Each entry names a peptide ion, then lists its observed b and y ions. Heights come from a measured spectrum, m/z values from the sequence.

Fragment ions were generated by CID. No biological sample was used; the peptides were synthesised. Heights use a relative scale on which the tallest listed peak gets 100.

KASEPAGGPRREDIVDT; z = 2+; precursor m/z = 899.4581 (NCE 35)
618.826; 2 "b12++"
676.339; 18 "b13++"
691.855; 7 "y13++"
732.881; 2 "b14++"
782.416; 3 "b15++"
835.411; 2 "y16++"
839.929; 100 "b16++"

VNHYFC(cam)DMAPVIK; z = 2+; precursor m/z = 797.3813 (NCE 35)
260.197; 3 "y2+"
351.178; 12 "b3+"
359.265; 1 "y3+"
456.318; 28 "y4+"
468.687; 2 "b7++"
514.241; 10 "b4+"
527.355; 7 "y5+"
618.252; 3 "b10++"
658.396; 21 "y6+"
661.309; 11 "b5+"
667.786; 4 "b11++"
690.826; 100 "y11++"
724.328; 4 "b12++"
747.847; 11 "y12++"
773.423; 10 "y7+"
821.340; 4 "b6+"
933.453; 22 "y8+"
936.367; 13 "b7+"
1067.407; 10 "b8+"
1080.522; 70 "y9+"
1138.444; 37 "b9+"
1235.497; 1 "b10+"
1243.585; 39 "y10+"
1334.566; 6 "b11+"
1380.644; 4 "y11+"
1447.650; 8 "b12+"

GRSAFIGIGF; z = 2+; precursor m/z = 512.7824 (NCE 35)
166.086; 15 "y1+"
223.108; 59 "y2+"
336.192; 6 "y3+"
345.190; 1 "b7++"
372.199; 3 "b4+"
393.213; 23 "y4+"
401.732; 27 "b8++"
430.243; 27 "b9++"
506.297; 9 "y5+"
519.267; 8 "b5+"
632.352; 33 "b6+"
653.366; 2 "y6+"
689.373; 16 "b7+"
802.457; 100 "b8+"
859.478; 24 "b9+"

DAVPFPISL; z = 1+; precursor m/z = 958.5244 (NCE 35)
429.271; 22 "y4+"
530.261; 1 "b5+"
673.392; 100 "y6+"
740.398; 14 "b7+"
772.460; 3 "y7+"
827.430; 7 "b8+"

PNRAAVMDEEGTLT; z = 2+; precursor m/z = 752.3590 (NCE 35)
233.150; 4 "y2+"
368.204; 14 "b3+"
391.219; 2 "y4+"
428.211; 4 "b8++"
439.241; 12 "b4+"
492.732; 4 "b9++"
510.278; 29 "b5+"
520.261; 8 "y5+"
557.253; 18 "b10++"
585.764; 18 "b11++"
609.347; 73 "b6+"
636.288; 67 "b12++"
646.811; 12 "y12++"
649.304; 14 "y6+"
692.830; 100 "b13++"
703.833; 4 "y13++"
740.387; 22 "b7+"
855.414; 67 "b8+"
895.371; 24 "y8+"
984.457; 29 "b9+"
994.440; 12 "y9+"
1065.477; 4 "y10+"
1113.499; 37 "b10+"
1136.514; 4 "y11+"
1170.521; 14 "b11+"
1271.568; 24 "b12+"
1292.615; 2 "y12+"

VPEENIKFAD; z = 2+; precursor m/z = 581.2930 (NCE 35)
197.128; 2 "b2+"
205.082; 2 "y2+"
326.171; 2 "b3+"
352.150; 4 "y3+"
455.214; 2 "b4+"
479.256; 4 "b8++"
480.245; 10 "y4+"
514.774; 13 "b9++"
531.759; 100 "y9++"
569.257; 3 "b5+"
593.329; 2 "y5+"
682.341; 9 "b6+"
707.372; 5 "y6+"
810.436; 8 "b7+"
836.415; 5 "y7+"
957.504; 2 "b8+"
965.457; 10 "y8+"
1028.541; 1 "b9+"
1062.510; 3 "y9+"

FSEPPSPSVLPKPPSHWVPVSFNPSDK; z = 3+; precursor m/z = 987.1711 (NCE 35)
645.288; 12 "b6+"
847.420; 31 "y15++"
928.441; 12 "b9+"
935.978; 6 "b17++"
959.994; 31 "y17++"
990.489; 12 "y9+"
1016.536; 31 "y18++"
1041.525; 12 "b10+"
1066.070; 6 "y19++"
1089.557; 12 "y10+"
1158.113; 100 "y21++"
1250.155; 50 "y23++"
1257.644; 6 "b23++"
1275.637; 6 "y11+"
1298.682; 44 "y24++"